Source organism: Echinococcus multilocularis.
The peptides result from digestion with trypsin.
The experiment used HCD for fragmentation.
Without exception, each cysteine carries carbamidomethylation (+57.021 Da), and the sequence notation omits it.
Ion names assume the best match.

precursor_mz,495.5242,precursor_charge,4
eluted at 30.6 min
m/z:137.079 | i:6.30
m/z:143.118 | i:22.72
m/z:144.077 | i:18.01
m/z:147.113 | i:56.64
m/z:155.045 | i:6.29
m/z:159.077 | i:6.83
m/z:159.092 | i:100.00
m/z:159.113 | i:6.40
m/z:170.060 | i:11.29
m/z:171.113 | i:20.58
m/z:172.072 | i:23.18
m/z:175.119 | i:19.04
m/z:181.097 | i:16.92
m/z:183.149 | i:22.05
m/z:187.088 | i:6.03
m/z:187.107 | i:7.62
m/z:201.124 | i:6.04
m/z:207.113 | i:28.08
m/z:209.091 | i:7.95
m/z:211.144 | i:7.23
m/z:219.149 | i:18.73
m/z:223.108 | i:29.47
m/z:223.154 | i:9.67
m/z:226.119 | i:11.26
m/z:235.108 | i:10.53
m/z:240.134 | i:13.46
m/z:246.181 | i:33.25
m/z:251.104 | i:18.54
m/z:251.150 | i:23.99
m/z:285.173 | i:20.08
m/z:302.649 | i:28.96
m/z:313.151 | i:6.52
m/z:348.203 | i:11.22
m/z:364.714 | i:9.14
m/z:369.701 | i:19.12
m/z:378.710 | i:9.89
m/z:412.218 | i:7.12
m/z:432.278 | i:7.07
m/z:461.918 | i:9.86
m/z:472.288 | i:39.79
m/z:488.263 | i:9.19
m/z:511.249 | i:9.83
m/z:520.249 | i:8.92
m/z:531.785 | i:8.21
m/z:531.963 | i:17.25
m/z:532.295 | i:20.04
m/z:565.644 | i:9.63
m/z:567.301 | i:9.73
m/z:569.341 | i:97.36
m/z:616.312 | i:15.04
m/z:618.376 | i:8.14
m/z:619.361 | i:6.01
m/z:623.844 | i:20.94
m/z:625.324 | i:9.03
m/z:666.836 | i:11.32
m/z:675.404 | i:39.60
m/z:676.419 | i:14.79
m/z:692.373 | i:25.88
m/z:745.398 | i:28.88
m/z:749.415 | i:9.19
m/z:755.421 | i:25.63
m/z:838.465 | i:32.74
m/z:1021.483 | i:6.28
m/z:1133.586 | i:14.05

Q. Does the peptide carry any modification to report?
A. No, nothing to report.

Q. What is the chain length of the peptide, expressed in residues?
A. A total of 19 residues.

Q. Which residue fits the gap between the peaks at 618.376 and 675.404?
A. For a gap of 57.028, the match is glycine (G), with residue mass 57.021.

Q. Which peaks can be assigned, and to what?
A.
147.113: y1
675.404: y7
246.181: y2
838.465: y8
692.373: y13^2
172.072: b2
623.844: y12^2
532.295: y15^3+i
144.077: a2
531.963: y15^3
1133.586: y11
348.203: int(PLH)
461.918: y13^3
567.301: y11^2
565.644: y16^3
488.263: y9^2
531.785: y10^2
618.376: y6
432.278: y4
155.045: b2-NH3

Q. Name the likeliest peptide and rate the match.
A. NGLTPLHLASHYGSVSVVK
Confidence: 0.99
Alternative assignments: nothing close

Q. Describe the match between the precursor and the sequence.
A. Error in ppm: +2.1 (calculated m/z 495.5232).

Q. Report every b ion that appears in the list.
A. b2.

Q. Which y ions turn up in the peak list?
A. y1, y2, y4, y6, y7, y8, y9, y10, y11, y12, y13, y15 and y16.

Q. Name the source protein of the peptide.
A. Ankyrin: unc (EmuJ_001107000, A0A068YJ55), residues 580 to 598.